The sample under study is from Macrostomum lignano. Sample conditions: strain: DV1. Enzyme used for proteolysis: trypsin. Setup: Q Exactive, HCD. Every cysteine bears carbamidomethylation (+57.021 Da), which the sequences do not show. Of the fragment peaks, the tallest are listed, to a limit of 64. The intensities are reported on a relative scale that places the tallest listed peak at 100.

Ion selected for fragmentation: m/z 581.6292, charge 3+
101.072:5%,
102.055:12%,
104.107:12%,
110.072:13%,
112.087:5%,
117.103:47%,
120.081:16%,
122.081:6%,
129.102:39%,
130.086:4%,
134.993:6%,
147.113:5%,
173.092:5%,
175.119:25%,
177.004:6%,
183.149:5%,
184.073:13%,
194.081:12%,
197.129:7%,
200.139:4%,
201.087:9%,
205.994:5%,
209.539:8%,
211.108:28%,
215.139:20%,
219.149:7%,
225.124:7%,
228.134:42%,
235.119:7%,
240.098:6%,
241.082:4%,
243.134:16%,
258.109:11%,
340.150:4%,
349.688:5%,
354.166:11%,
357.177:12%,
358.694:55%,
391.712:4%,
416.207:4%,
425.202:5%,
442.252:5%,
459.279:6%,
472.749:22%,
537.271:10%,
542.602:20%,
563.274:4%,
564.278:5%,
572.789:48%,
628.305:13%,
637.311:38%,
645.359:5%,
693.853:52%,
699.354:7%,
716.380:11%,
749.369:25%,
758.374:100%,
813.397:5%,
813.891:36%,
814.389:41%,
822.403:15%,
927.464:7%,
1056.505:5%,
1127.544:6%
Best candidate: VQELEAELDQEQRR [confident]
Chemical formula: C71H119N23O28
Monoisotopic mass: 1741.8595 Da
Mass error: +3.6 ppm
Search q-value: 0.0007
Order not fixed by the main ion series: Q10-E11, Q12-R13
Explained peaks:
m/z 101.072: Q immonium
m/z 102.055: E immonium
m/z 112.087: R-NH3 immonium
m/z 173.092: internal-EA-CO
m/z 175.119: y1
m/z 200.139: a2
m/z 201.087: internal-EA
m/z 211.108: b2-NH3
m/z 215.139: internal-EL-CO
m/z 225.124: internal-EL-H2O
m/z 228.134: b2
m/z 240.098: internal-QE-H2O
m/z 243.134: internal-EL
m/z 258.109: internal-QE
m/z 340.150: b3-NH3
m/z 349.688: y5-H2O++
m/z 357.177: b3
m/z 358.694: y5++
m/z 416.207: y6++
m/z 442.252: y3-NH3
m/z 459.279: y3
m/z 472.749: y7++
m/z 537.271: y8++
m/z 564.278: y9-NH3++
m/z 572.789: y9++
m/z 628.305: y10-H2O++
m/z 637.311: y10++
m/z 693.853: y11++
m/z 699.354: y5-NH3
m/z 716.380: y5
m/z 749.369: y12-H2O++
m/z 758.374: y12++
m/z 813.397: y6-H2O
m/z 813.891: y13-NH3++
m/z 814.389: y13-NH3++ isotope
m/z 822.403: y13++
m/z 927.464: y7-NH3
m/z 1056.505: y8-NH3
m/z 1127.544: y9-NH3